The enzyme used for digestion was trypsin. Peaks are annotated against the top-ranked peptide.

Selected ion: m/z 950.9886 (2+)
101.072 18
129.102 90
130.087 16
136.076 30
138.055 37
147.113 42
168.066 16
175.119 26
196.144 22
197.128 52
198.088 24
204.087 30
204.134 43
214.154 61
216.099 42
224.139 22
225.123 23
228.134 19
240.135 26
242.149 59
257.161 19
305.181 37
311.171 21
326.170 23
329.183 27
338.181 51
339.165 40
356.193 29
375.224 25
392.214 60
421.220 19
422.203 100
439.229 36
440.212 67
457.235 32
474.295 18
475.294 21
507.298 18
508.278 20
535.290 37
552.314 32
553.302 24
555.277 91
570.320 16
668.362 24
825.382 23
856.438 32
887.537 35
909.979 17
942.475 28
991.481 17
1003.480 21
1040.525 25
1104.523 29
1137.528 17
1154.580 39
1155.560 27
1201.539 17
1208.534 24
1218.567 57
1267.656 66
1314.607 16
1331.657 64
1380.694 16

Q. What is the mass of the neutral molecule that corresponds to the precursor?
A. Evaluating 2 × (m/z − 1.00728) gives 1899.963 Da.

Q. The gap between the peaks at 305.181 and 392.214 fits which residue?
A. Gap 87.033: serine (S), residue mass 87.032.

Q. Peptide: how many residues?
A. 17 residues.

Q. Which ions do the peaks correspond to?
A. [(147.11, "y_1 +K"), (204.13, "y_2 +G"), (305.18, "y_3 +T"), (392.21, "y_4 +S"), (555.28, "y_5 +Y"), (668.36, "y_6 +I"), (856.44, "y_8 +ST"), (1003.48, "y_9 +M(ox)"), (1104.52, "y_10 +T"), (1218.57, "y_11 +N"), (1331.66, "y_12 +L"), (242.15, "b_2 +QL"), (356.19, "b_3 +N"), (457.24, "b_4 +T"), (570.32, "b_5 +I"), (129.10, "y_1-H2O"), (130.09, "y_1-NH3"), (1040.53, "y_10-CH4SO"), (1201.54, "y_11-NH3"), (1267.66, "y_12-CH4SO"), (1314.61, "y_12-NH3"), (224.14, "b_2-H2O"), (225.12, "b_2-NH3"), (338.18, "b_3-H2O"), (339.17, "b_3-NH3"), (439.23, "b_4-H2O"), (440.21, "b_4-NH3"), (552.31, "b_5-H2O"), (553.30, "b_5-NH3"), (101.07, "a_1"), (214.15, "a_2"), (942.48, "p-NH3(2+)"), (198.09, "internal NT-H2O"), (216.10, "internal NT"), (228.13, "internal LN"), (311.17, "internal LNT-H2O"), (329.18, "internal LNT"), (136.08, "Imm-Y")]

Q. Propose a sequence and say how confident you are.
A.
1) QLNTILNTM(ox)STIYSTGK (99%)

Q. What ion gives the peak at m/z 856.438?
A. The ion y_8 accounts for m/z 856.438: the last 8 residues (STIYSTGK), charge 1+.